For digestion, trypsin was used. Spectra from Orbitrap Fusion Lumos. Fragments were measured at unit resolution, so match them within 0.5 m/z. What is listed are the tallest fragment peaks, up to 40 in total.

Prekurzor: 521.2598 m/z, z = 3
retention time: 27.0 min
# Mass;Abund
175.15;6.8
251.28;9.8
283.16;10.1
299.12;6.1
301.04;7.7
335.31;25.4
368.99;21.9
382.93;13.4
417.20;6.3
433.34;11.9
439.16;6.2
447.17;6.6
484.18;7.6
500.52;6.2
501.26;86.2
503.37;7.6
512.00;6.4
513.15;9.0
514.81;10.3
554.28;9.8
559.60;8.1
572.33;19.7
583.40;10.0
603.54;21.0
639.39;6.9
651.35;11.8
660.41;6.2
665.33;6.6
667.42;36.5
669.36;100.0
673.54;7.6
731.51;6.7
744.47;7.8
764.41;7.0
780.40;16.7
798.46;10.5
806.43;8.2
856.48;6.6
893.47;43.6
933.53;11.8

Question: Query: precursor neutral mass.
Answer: 1560.758 Da, i.e. (m/z − 1.00728) × 3.

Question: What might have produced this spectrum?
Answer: FYKDLPEPAPNDR
Match confidence: 0.99

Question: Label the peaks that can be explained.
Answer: 175.15 [y(1)], 251.28 [y(4)++], 283.16 [a(2)], 335.31 [y(6)++], 382.93 [b(6)++], 447.17 [b(7)++], 484.18 [y(4)-NH3], 501.26 [y(4)], 554.28 [b(4)], 572.33 [y(5)], 639.39 [a(5)], 651.35 [y(6)-H2O], 667.42 [b(5)], 669.36 [y(6)], 764.41 [b(6)], 780.40 [y(7)-H2O], 798.46 [y(7)], 893.47 [b(7)]

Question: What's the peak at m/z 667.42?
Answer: m/z 667.42 is assigned as b(5), that is, the first 5 residues (FYKDL), charge 1+.

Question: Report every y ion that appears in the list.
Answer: y1, y4, y5, y6 and y7.